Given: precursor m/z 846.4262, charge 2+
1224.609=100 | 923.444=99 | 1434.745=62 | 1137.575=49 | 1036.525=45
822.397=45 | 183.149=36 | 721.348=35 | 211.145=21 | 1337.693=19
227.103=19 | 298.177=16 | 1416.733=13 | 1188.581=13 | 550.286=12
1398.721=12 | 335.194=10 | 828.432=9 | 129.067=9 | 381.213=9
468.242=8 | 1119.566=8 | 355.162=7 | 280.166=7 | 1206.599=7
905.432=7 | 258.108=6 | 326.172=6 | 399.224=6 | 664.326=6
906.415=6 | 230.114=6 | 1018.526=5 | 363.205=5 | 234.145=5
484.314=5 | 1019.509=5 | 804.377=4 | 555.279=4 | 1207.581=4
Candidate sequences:
1. GAEPLSTLTTGNSQTSK: firm
PTMs: none | Calculated mass: 1690.8374 Da | Precursor error: +0.3 ppm | Backbone bonds with an ion: 13 of 16 | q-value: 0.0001 | Protein match: Nuclear pore complex protein Nup153 (LOC113506133, A0A7E5WVF1) | Residues: 570-586 | Taxon: Trichoplusia ni
Identified fragments: 234.145 = y_2+ | 335.194 = y_3+ | 550.286 = y_5+ | 664.326 = y_6+ | 721.348 = y_7+ | 822.397 = y_8+ | 923.444 = y_9+ | 1036.525 = y_10+ | 1137.575 = y_11+ | 1224.609 = y_12+ | 1337.693 = y_13+ | 1434.745 = y_14+ | 129.067 = b_2+ | 258.108 = b_3+ | 355.162 = b_4+ | 468.242 = b_5+ | 555.279 = b_6+ | 905.432 = y_9-H2O+ | 906.415 = y_9-NH3+ | 1018.526 = y_10-H2O+ | 1019.509 = y_10-NH3+ | 1119.566 = y_11-H2O+ | 1206.599 = y_12-H2O+ | 1207.581 = y_12-NH3+ | 1416.733 = y_14-H2O+ | 230.114 = a_3+ | 183.149 = internal-PL-CO | 211.145 = internal-PL | 227.103 = internal-EP | 280.166 = internal-PLS-H2O | 298.177 = internal-PLS | 399.224 = internal-PLST

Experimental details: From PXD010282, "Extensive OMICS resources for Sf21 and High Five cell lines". Species listed for the study: Spodoptera frugiperda and Trichoplusia ni. Sample conditions: strain: High Five; material: cells; extract: tryptic peptides, high pH reversed-phase prefractionated; method: MaxQuant Andromeda peak list, HCD FTMS. Proteolytic enzyme: trypsin. The software merged each recognised isotope cluster into one peak at charge 1.